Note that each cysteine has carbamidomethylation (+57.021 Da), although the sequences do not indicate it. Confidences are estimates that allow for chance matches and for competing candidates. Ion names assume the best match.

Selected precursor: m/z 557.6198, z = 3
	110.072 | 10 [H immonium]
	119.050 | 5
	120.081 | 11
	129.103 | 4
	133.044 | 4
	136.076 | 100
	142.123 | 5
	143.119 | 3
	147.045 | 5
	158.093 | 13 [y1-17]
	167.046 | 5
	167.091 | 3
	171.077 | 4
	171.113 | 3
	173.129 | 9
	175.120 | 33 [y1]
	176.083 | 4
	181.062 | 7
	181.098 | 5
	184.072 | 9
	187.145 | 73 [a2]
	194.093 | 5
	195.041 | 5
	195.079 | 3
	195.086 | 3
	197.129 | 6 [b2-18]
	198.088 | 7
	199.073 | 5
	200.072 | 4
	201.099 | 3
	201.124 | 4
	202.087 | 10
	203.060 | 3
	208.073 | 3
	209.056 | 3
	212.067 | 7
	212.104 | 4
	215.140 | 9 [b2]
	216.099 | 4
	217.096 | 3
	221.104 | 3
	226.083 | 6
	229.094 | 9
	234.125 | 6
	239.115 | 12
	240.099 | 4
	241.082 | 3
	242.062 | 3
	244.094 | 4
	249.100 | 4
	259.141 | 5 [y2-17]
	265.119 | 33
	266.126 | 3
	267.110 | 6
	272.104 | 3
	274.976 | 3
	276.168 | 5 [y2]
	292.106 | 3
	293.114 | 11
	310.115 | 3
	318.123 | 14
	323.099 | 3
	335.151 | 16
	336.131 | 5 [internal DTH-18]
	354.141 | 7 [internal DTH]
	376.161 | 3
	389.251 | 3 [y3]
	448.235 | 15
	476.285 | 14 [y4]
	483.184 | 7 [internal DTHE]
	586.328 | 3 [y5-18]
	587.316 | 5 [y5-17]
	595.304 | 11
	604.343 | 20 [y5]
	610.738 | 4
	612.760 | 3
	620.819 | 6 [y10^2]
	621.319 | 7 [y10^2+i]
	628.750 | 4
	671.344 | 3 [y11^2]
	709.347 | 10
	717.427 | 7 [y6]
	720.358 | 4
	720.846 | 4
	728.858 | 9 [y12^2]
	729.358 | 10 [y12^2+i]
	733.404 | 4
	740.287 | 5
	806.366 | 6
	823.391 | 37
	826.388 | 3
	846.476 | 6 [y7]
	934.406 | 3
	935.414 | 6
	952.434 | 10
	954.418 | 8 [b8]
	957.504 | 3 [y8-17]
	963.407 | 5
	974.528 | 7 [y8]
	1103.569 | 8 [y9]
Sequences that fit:
- TIDTHEQEIQSLTR 99%
Elemental formula: C69H115N21O27 | Mass error: +6.2 ppm | Matched intensity: 35% | Backbone bonds with an ion: 12 of 13 | From protein: Tropomyosin (MGAL_10B038529, A0A8B6F9E9) | Position in protein: 44-57 | Observed mass: 1669.838 Da | Stretches of unproven order: T1-I2

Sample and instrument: The material is from Mytilus galloprovincialis. Sample conditions: material: digestive gland. The digest was prepared with trypsin. Instrument: LTQ Orbitrap Velos.